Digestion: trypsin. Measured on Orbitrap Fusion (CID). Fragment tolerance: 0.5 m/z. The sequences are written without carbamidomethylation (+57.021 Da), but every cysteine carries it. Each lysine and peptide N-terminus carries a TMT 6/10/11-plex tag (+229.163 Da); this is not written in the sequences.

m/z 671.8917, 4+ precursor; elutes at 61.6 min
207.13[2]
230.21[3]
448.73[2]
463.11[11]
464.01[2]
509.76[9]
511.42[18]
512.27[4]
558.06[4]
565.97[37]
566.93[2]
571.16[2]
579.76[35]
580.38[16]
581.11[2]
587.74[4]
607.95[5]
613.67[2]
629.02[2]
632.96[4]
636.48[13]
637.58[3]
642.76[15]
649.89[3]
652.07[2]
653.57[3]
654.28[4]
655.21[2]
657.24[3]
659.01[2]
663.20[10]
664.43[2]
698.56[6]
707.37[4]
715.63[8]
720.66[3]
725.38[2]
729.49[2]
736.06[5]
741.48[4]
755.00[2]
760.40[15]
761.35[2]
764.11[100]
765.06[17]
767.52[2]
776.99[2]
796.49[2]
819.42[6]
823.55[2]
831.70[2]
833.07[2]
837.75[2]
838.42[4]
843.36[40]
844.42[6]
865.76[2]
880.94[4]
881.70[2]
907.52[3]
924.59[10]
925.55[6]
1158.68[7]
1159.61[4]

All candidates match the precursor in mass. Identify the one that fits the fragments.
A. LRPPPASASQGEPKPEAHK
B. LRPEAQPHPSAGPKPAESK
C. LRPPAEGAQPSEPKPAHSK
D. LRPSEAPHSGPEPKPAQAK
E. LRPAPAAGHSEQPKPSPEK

B

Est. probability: 0.99
Annotated peaks: y2 or b6++ 463.11, y11+++ 509.76, b7++ 511.42, b8++ 579.76, y7++ 607.95, y8++ or b14-H2O+++ 636.48, b14+++ 642.76, y10++ 715.63, b4 725.38, b12++ 736.06, y5 760.40, y5 M+1 761.35, y11++ 764.11, b5 796.49, y13++ 880.94, b6-NH3 907.52, b6 924.59, b6 M+1 925.55, b8 1158.68, b8 M+1 1159.61